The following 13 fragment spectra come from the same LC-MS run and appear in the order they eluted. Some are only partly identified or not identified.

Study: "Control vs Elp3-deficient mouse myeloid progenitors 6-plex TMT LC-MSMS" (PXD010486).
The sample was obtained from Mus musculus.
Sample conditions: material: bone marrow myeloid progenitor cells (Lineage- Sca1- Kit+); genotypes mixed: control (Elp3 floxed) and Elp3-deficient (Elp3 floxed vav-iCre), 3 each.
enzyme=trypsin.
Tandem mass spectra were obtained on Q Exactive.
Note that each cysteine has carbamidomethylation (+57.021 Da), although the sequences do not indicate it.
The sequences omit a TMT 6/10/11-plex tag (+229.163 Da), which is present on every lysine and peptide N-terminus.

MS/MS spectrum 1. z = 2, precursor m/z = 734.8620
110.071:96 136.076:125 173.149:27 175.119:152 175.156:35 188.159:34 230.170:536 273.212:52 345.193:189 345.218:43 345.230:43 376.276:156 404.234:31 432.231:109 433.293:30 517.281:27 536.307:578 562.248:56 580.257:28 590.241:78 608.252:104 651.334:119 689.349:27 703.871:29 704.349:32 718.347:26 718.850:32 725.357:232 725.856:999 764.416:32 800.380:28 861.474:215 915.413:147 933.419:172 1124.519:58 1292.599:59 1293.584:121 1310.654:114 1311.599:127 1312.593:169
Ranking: none found
Precursor neutral mass: 1467.709 Da

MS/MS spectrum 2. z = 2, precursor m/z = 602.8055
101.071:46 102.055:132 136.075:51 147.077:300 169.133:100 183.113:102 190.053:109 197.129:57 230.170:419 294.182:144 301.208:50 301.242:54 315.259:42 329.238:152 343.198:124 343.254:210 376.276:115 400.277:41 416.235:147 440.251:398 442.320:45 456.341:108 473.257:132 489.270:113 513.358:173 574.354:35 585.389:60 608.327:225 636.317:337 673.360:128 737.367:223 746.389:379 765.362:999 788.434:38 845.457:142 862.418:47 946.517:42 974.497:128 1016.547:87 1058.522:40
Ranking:
- ADGYEPPVQ: 99%
Mass error: -0.8 ppm
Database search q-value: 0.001
Precursor neutral mass: 1203.596 Da
Interpreted peaks: 101.071 [immonium Q], 102.055 [immonium E], 136.075 [immonium Y], 147.077 [y1], 169.133 [int. PV-CO], 197.129 [int. PV], 230.170 [cleaved tag], 294.182 [int. PPV], 301.208 [b1], 343.198 [y3], 416.235 [b2], 440.251 [y4], 473.257 [b3], 608.327 [a4], 636.317 [b4], 737.367 [a5], 765.362 [b5], 862.418 [b6]

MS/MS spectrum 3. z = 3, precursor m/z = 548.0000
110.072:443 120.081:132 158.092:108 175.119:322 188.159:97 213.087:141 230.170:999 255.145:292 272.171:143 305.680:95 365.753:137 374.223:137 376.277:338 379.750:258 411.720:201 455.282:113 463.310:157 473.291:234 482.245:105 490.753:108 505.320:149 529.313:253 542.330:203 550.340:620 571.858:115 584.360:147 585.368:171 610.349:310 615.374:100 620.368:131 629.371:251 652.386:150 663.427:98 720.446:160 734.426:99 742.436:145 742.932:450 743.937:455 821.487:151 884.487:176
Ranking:
- GNKPW(ox)ISLPR: 40%
- GNKP(ox)WISLPR: 35%
- anything else: 25%
The site of the modification is ambiguous.
Precursor neutral mass: 1640.978 Da
Interpreted peaks (best match): 158.092 [y1-NH3], 175.119 [y1], 230.170 [cleaved tag], 255.145 [y2-NH3], 272.171 [y2], 379.750 [b3²⁺], 529.313 [b5²⁺], 542.330 [p-NH3³⁺], 585.368 [y5], 620.368 [b7-H2O²⁺], 629.371 [b7²⁺], 884.487 [y7]

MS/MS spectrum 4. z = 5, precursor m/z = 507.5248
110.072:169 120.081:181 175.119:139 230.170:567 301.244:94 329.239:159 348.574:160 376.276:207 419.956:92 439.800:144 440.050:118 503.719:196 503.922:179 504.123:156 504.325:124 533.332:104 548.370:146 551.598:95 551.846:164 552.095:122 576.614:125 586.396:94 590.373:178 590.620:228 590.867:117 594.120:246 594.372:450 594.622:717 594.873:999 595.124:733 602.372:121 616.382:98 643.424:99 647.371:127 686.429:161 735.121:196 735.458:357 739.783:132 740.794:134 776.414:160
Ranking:
- VFGNEIKLEKPKGR with an M+2 precursor: 99%
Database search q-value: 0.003
Protein: Nucleolin (Ncl, P09405)
Protein positions: 373-386
Precursor neutral mass: 2532.588 Da (M+2 peak)
Interpreted peaks: 120.081 [immonium F], 175.119 [y1], 230.170 [cleaved tag], 301.244 [a1], 329.239 [b1], 348.574 [y5³⁺], 503.719 [p-NH3⁵⁺], 503.922 [p-NH3⁵⁺+i], 504.123 [p-NH3⁵⁺+2i], 504.325 [p-NH3⁵⁺+3i], 533.332 [b3], 548.370 [y8³⁺], 643.424 [y7²⁺], 647.371 [b4], 735.121 [y13³⁺], 735.458 [y13³⁺+i], 776.414 [b5]

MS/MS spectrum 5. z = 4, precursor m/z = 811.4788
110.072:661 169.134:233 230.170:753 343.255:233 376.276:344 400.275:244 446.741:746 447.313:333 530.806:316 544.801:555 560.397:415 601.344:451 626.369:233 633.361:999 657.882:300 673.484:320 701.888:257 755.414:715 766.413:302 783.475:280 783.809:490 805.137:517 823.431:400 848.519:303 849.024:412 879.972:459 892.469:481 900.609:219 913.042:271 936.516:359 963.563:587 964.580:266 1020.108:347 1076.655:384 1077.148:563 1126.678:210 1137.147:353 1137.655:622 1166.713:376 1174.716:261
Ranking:
- VAPEEHPVLLTEAPLNPKANREK with an M+3 precursor: 90%
Precursor neutral mass: 3241.886 Da (M+3 peak)
Interpreted peaks: 110.072 [immonium H], 230.170 [cleaved tag], 376.276 [y1], 400.275 [b2], 446.741 [b6²⁺], 544.801 [b8²⁺], 601.344 [b9²⁺], 626.369 [b4], 657.882 [b10²⁺], 755.414 [b5], 783.475 [y17³⁺], 783.809 [y17³⁺+i], 848.519 [y11²⁺], 849.024 [y11²⁺+i], 892.469 [b6], 913.042 [y12²⁺], 963.563 [y13²⁺], 1020.108 [y14²⁺], 1076.655 [y15²⁺], 1077.148 [y15²⁺+i], 1174.716 [y17²⁺]

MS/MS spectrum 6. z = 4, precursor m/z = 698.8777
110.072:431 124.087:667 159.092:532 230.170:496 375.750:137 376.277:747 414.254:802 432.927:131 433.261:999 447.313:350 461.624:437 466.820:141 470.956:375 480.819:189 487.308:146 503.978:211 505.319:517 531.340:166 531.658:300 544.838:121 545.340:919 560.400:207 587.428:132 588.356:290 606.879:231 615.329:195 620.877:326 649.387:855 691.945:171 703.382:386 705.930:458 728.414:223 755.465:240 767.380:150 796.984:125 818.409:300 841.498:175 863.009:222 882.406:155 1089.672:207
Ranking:
- KYPIEHGIITNWDDM(ox)EK: 99%
Mass error: -0.2 ppm
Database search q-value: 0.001
Precursor neutral mass: 2791.482 Da
Interpreted peaks: 110.072 [immonium H], 159.092 [immonium W], 230.170 [cleaved tag], 375.750 [b2²⁺], 376.277 [y1], 480.819 [b4²⁺], 487.308 [y2-H2O], 503.978 [b9³⁺], 505.319 [y2], 545.340 [b5²⁺], 587.428 [b1], 588.356 [y3-CH4SO], 703.382 [y4-CH4SO], 755.465 [b9²⁺], 767.380 [y4], 796.984 [b10-H2O²⁺], 818.409 [y5-CH4SO], 863.009 [b11²⁺], 882.406 [y5], 1089.672 [b5]

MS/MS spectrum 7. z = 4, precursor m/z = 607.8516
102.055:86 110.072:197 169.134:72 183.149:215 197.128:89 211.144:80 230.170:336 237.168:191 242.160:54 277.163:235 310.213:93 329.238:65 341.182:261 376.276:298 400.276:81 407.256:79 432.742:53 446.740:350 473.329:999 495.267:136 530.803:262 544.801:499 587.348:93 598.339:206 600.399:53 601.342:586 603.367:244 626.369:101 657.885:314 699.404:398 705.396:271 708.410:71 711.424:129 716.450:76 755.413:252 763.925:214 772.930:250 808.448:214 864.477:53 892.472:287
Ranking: no peptide assigned
Precursor neutral mass: 2427.377 Da

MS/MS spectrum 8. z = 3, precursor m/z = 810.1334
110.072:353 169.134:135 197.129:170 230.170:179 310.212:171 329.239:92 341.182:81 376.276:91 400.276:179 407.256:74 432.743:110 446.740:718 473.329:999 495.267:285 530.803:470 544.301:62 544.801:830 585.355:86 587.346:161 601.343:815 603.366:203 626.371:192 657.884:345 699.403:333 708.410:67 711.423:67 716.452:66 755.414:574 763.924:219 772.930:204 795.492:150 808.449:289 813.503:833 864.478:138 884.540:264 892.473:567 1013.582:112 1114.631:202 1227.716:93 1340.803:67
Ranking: not identified
Precursor neutral mass: 2427.378 Da

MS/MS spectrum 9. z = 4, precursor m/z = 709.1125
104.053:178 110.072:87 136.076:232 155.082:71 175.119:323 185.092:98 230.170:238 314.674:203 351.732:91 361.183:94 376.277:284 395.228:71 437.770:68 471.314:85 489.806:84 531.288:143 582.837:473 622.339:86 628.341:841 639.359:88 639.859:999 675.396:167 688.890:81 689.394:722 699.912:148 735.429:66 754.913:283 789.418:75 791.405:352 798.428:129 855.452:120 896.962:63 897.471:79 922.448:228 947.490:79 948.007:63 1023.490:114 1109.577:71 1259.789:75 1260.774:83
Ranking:
- KDLYAN(deam)NVMSGGTTMYPGIADR: 95%
Mass error: +0.6 ppm
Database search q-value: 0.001
Protein: Actin, alpha skeletal muscle (Acta1, P68134)
Protein positions: 293-314
Precursor neutral mass: 2832.421 Da
Interpreted peaks: 104.053 [immonium M], 136.076 [immonium Y], 155.082 [int. PG], 175.119 [y1], 230.170 [cleaved tag], 314.674 [y6²⁺], 351.732 [b2²⁺], 361.183 [y3], 489.806 [b4²⁺], 531.288 [y5], 582.837 [b6²⁺], 628.341 [y6], 639.859 [b7²⁺], 689.394 [b8²⁺], 754.913 [b9²⁺], 789.418 [b10-H2O²⁺], 791.405 [y7], 798.428 [b10²⁺], 855.452 [b12²⁺], 896.962 [b13-H2O²⁺], 897.471 [b13-H2O²⁺+i], 922.448 [y8], 947.490 [b14-H2O²⁺], 1023.490 [y9]

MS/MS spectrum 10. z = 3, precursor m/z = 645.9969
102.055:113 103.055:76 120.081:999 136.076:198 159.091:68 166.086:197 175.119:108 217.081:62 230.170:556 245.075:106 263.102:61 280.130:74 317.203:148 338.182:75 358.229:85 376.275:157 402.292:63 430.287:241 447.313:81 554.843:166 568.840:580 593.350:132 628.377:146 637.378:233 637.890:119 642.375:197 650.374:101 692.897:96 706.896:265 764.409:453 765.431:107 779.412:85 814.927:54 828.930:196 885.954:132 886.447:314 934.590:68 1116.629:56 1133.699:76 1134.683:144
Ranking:
- SIYGEKFEDENF: 99%
Mass error: +1.1 ppm
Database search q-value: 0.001
Precursor neutral mass: 1934.969 Da
Interpreted peaks: 102.055 [immonium E], 120.081 [immonium F], 136.076 [immonium Y], 166.086 [y1], 230.170 [cleaved tag], 263.102 [y2-NH3], 280.130 [y2], 317.203 [b1], 402.292 [a2], 430.287 [b2], 568.840 [b6²⁺], 593.350 [b3], 642.375 [b7²⁺], 650.374 [b4], 706.896 [b8²⁺], 764.409 [b9²⁺], 779.412 [b5], 828.930 [b10²⁺], 885.954 [b11²⁺]

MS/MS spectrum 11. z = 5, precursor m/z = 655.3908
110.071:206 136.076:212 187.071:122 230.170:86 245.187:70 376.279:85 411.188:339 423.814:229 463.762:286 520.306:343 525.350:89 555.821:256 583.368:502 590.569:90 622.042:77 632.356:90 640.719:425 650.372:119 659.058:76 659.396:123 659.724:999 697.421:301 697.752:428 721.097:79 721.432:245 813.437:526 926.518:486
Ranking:
- YVASYLLAALGGN(deam)SSPSAKDIKK with an M+2 precursor: 75%
- YVASYLLAALGGNSSPSAKDIKK with an M+3 precursor: 10%
Either deamidation, or the instrument picked a heavier isotope.
Precursor neutral mass: 3271.918 Da (M+2 peak)
Interpreted peaks (best match): 136.076 [immonium Y], 230.170 [cleaved tag], 245.187 [y2³⁺], 376.279 [y1], 423.814 [y3²⁺], 525.350 [y8³⁺], 583.368 [y10³⁺], 632.356 [b4-H2O], 640.719 [y12³⁺], 650.372 [b4], 659.724 [y13³⁺], 697.421 [y14³⁺], 697.752 [y14³⁺+i], 721.097 [y15³⁺], 721.432 [y15³⁺+i], 813.437 [b5], 926.518 [b6]

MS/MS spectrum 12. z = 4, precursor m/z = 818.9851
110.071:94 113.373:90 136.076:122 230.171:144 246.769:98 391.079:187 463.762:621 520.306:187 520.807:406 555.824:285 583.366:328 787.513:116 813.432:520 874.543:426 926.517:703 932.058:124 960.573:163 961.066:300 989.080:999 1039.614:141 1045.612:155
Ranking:
- YVASYLLAALGGN(deam)SSPSAKDIKK with an M+2 precursor: 90%
Precursor neutral mass: 3271.911 Da (M+2 peak)
Interpreted peaks: 136.076 [immonium Y], 230.171 [cleaved tag], 583.366 [y10³⁺], 787.513 [y8²⁺], 813.432 [b5], 874.543 [y10²⁺], 926.517 [b6], 932.058 [y11²⁺], 960.573 [y12²⁺], 989.080 [y13²⁺], 1045.612 [y14²⁺]

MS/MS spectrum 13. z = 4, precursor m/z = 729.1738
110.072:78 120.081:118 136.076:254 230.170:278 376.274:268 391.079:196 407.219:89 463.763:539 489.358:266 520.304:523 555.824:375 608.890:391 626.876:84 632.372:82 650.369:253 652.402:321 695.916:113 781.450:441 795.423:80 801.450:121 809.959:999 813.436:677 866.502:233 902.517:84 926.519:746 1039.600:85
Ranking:
- YVASYLLAALGGNSSPSAKDIK with an M+1 precursor: 99%
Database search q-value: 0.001
Precursor neutral mass: 2912.666 Da (M+1 peak)
Interpreted peaks: 136.076 [immonium Y], 230.170 [cleaved tag], 376.274 [y1], 489.358 [y2], 608.890 [y7²⁺], 650.369 [b4], 652.402 [y8²⁺], 695.916 [y9²⁺], 781.450 [y11²⁺], 795.423 [b5-H2O], 801.450 [y12-NH3²⁺], 809.959 [y12²⁺], 813.436 [b5], 866.502 [y13²⁺], 926.519 [b6], 1039.600 [b7]